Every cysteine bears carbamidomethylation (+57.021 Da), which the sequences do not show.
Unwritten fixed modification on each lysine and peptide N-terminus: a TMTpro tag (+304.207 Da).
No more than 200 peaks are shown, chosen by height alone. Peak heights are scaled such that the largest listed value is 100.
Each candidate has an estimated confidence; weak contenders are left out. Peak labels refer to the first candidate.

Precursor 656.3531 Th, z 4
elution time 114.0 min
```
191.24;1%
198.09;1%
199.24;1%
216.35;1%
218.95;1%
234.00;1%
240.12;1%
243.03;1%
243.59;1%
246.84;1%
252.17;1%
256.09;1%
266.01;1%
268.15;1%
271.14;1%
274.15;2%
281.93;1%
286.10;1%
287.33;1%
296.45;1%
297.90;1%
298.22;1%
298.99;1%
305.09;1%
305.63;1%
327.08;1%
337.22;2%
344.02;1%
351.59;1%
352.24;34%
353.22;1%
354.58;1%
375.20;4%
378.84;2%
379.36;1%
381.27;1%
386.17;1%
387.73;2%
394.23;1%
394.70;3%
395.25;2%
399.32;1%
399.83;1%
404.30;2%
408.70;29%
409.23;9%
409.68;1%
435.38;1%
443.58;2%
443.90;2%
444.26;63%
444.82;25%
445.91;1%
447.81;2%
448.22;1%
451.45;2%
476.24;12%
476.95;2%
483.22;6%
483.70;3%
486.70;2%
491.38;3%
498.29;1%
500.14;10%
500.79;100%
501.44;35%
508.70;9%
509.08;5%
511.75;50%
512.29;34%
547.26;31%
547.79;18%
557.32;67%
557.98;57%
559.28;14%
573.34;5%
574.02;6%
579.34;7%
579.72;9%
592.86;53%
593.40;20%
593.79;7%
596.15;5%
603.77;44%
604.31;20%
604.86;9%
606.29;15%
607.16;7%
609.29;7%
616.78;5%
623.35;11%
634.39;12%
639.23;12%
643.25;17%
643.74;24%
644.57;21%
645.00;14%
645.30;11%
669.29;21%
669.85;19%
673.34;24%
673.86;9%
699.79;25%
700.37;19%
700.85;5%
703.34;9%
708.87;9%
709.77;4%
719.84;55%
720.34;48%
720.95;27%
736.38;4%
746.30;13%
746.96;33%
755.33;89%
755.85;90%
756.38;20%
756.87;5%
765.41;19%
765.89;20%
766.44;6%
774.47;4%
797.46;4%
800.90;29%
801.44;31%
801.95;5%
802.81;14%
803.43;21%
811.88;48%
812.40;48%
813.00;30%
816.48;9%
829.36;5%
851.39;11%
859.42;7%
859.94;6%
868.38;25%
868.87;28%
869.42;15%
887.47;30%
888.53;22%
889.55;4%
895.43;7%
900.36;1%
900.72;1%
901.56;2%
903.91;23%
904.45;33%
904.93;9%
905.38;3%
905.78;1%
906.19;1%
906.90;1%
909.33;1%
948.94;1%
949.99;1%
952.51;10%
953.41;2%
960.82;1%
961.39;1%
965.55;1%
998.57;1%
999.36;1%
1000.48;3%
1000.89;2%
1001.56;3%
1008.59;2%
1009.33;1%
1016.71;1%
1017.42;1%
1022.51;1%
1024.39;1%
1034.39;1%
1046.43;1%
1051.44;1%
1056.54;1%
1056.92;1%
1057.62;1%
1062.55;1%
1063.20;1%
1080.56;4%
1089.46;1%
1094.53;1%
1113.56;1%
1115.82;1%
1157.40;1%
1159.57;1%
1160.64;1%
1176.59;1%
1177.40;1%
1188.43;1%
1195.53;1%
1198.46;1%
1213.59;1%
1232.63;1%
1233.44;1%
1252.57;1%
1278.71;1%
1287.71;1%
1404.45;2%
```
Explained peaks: 512.29 [y4] | 609.29 [y5] | 483.22 [y9²⁺] | 511.75 [y10²⁺] | 547.26 [y11²⁺] | 603.77 [y12²⁺] | 669.29 [y13²⁺] | 719.84 [y14²⁺] | 755.85 [y15²⁺] | 812.40 [y16²⁺] | 868.87 [y17²⁺] | 904.45 [y18²⁺] | 673.34 [y20³⁺] | 491.38 [b2] | 606.29 [b3] | 703.34 [b4] | 816.48 [b5] | 887.47 [b6] | 1000.48 [b7] | 708.87 [b11²⁺] | 765.89 [b12²⁺] | 801.44 [b13²⁺] | 607.16 [b3 iso1] | 888.53 [b6 iso1]
Proposed peptides:
- GEDPLAILATMLAGAADVPAHER [confident]
Modified residues: only the fixed ones | Chemical formula: C108[13C]7H189N29[15N]2O36S | Theoretical neutral mass: 2621.3808 Da | Mass error: +1.0 ppm | Backbone bonds with an ion: 15 of 22 | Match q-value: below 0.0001 | Measured neutral mass: 2621.383 Da | Residues whose order the peaks leave open: G1-E2, A15-V18, A20-R23

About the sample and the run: Source species: Streptomyces formicae. Recorded for this sample: material: whole-cell biomass; medium: SFM agar; time: 5 days growth. The peptides result from digestion with trypsin. Instrument: Orbitrap Eclipse, CID. Fragments were measured at unit resolution, so match them within 0.5 m/z.